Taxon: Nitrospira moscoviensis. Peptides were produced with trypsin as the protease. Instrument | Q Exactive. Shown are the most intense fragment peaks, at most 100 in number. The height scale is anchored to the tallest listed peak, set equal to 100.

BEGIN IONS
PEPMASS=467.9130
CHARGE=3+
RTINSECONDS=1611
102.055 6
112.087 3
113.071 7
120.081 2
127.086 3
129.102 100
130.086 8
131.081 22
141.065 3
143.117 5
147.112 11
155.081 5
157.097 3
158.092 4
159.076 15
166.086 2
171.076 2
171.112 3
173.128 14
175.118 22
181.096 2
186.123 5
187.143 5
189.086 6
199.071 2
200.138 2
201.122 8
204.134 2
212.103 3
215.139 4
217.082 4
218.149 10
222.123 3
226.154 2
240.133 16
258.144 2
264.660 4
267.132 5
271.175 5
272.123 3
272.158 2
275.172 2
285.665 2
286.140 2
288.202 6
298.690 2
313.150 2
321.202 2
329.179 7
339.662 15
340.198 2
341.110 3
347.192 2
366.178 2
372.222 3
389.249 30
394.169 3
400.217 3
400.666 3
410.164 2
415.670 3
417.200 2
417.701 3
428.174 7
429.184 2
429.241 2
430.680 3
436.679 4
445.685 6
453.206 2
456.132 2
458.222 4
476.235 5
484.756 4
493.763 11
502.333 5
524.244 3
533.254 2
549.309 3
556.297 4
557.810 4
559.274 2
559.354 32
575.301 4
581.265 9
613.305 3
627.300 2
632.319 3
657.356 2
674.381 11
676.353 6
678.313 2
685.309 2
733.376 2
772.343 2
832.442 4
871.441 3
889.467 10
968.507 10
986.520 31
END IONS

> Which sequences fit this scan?
ASEKPGGTDGLTLR
Estimated confidence: near certain

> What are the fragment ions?
102.055 -> Imm-E; 112.087 -> Imm-R-17; 131.081 -> a2; 141.065 -> b2-18; 158.092 -> y1-17; 159.076 -> b2; 175.118 -> y1; 186.123 -> y3-18^2; 212.103 -> internal PGG; 271.175 -> y2-17; 272.158 -> internal GLT; 286.140 -> internal DGL; 288.202 -> y2; 313.150 -> internal PGGT; 329.179 -> y6-17^2; 340.198 -> internal KPGG; 372.222 -> y3-17; 389.249 -> y3; 428.174 -> internal PGGTD; 484.756 -> y10-18^2; 493.763 -> y10^2; 502.333 -> y4; 557.810 -> y11^2; 559.354 -> y5; 627.300 -> b7; 657.356 -> y6-17; 674.381 -> y6; 832.442 -> y8; 889.467 -> y9; 968.507 -> y10-18; 986.520 -> y10